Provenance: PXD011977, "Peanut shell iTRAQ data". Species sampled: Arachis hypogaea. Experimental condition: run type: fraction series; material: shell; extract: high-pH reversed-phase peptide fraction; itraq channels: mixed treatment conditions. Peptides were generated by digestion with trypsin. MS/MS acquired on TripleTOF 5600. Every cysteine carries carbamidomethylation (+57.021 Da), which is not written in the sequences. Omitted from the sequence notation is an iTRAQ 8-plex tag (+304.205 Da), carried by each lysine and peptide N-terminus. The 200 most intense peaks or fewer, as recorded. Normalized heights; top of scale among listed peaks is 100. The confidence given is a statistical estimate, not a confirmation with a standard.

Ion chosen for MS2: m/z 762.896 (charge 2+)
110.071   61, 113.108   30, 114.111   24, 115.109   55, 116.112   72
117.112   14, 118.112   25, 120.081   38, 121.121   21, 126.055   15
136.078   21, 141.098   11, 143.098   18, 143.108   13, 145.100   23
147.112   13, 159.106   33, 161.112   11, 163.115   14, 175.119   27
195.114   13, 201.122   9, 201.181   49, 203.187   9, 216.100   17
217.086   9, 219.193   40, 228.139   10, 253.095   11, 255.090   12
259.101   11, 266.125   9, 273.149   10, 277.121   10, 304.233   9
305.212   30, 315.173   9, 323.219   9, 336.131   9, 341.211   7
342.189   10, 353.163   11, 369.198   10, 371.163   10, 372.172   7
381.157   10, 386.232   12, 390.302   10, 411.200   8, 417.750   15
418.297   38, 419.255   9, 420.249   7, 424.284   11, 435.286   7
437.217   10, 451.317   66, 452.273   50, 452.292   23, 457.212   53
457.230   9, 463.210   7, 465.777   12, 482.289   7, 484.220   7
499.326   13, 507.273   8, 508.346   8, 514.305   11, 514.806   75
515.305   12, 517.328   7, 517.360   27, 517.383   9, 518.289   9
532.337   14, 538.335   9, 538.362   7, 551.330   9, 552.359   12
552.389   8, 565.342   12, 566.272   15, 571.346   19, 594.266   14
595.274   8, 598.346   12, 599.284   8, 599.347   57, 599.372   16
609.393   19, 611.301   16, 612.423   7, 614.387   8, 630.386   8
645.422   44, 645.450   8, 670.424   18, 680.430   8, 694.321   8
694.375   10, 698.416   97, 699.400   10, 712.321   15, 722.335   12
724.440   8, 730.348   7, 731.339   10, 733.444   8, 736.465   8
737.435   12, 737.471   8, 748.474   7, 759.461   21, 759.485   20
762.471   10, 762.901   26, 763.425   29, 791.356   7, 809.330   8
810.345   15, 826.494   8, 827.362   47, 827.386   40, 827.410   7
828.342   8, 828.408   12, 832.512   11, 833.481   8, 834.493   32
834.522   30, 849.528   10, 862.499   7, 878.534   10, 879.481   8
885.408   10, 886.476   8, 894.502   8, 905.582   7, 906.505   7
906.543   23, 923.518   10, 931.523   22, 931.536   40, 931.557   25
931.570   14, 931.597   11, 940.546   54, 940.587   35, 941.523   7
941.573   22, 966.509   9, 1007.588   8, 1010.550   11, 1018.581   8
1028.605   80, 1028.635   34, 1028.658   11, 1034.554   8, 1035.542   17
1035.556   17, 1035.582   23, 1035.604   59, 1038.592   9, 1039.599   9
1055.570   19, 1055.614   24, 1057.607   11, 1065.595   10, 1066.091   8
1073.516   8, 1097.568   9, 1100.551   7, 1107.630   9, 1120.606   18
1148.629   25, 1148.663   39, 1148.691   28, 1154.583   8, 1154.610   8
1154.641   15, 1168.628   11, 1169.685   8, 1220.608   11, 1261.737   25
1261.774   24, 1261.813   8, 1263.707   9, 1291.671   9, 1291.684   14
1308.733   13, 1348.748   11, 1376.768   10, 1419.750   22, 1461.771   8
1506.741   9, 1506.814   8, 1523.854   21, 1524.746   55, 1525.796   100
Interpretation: FFVPPFDHQS
ID confidence: 0.95
Modified residues: only the fixed ones
Theoretical neutral mass: 1523.7716 Da
Share of listed intensity explained: 21%
Cleavages seen: 7 of 9
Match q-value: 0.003
Observed mass: 1523.777 Da
Specificity: one end was not made by the enzyme
Identified fragments:
- b3+, 698.42
- tag reporter, 116.11
- imm. H, 110.07
- b2+, 599.35
- tag reporter, 115.11
- b1+, 452.27
- y7+, 827.36
- whole tag, 305.21
- tag reporter, 113.11
- tag reporter, 118.11
- tag reporter, 114.11
- b9+, 1419.75
- tag reporter, 121.12
- a2+, 571.35
- a3+, 670.42
- y2-H2O+, 216.10
- y7-NH3+, 810.35
- b7+, 1154.64
- b8+, 1291.68
- tag reporter, 117.11
- a1+, 424.28
- y3-H2O+, 353.16
- y3+, 371.16
- b6+, 1039.60
- y9+, 1073.52